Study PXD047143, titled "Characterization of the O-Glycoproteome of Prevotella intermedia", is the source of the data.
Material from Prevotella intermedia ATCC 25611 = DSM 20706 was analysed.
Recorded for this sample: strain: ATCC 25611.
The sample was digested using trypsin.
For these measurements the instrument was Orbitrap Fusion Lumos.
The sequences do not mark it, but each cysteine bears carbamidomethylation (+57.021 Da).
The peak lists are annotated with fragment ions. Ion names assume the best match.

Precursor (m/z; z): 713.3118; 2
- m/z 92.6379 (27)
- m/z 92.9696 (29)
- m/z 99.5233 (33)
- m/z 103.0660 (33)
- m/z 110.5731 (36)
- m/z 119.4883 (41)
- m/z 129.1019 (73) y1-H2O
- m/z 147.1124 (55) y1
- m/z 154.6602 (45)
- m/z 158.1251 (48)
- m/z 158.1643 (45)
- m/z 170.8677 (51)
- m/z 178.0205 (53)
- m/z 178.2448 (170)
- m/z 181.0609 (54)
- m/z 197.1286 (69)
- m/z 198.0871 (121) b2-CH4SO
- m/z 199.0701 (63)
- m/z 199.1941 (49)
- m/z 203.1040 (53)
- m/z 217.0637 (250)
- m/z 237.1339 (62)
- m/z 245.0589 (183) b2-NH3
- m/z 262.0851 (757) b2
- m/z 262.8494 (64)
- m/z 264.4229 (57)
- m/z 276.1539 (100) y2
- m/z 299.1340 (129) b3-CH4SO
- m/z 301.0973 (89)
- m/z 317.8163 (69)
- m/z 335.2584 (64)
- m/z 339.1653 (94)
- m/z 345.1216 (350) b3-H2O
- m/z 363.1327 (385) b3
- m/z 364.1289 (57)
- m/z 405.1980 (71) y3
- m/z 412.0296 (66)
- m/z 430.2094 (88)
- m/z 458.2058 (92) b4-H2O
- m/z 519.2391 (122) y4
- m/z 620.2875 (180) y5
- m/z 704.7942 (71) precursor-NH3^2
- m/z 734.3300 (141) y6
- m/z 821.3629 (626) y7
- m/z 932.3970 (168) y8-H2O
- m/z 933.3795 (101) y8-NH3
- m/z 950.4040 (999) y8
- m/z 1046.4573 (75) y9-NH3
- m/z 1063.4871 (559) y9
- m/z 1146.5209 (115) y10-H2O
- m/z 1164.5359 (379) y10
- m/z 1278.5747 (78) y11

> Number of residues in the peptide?
It has 12 residues.

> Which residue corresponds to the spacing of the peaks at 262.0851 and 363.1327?
With a residue mass of 101.0477, threonine (T) matches the gap of 101.0476.

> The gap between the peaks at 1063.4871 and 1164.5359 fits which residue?
The observed gap, 101.0488, agrees with the residue mass of threonine (T), 101.0477.

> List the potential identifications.
  M[Oxidation]NTIESNTNEEK [99%]